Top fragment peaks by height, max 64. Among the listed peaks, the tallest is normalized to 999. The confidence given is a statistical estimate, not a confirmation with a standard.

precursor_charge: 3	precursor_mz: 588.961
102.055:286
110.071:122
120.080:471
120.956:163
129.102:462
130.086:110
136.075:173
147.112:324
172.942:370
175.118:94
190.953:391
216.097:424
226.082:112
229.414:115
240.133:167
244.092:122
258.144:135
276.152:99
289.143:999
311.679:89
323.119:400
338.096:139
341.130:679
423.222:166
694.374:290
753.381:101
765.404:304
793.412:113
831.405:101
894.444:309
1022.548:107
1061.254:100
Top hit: NEQELEKEAGTLFEK
Confidence: 99%
Modified residues: none; Molecular formula: C76H121N19O29; Calculated monoisotopic mass: 1763.8578 Da; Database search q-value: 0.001; Taxon: Vibrio cholerae; Residues the ladder does not order: N1-E2, Q3-E6, K7-E8, G10-L12
Peak annotations:
  102.055 imm. E
  120.080 imm. F
  129.102 y1-H2O
  130.086 y1-NH3
  147.112 y1
  216.097 a2
  226.082 b2-H2O
  244.092 b2
  258.144 y2-H2O
  276.152 y2
  423.222 y3
  694.374 y6
  765.404 y7
  1022.548 y9

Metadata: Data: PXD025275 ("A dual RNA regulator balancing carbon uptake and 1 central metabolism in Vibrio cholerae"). The origin of the sample is Vibrio cholerae O1 biovar El Tor str. N16961. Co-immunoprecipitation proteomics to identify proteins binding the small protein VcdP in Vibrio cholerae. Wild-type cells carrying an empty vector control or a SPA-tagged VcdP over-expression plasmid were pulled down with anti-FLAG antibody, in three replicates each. Sample conditions: material: cell lysate immunoprecipitate; genotype: wild type with SPA-tagged vcdP over-expression plasmid; treatment: anti-FLAG pull-down; medium: LB; time: mid-log phase. Digest: trypsin. Mass spectrometer: Q Exactive Plus. Fragmentation method: HCD.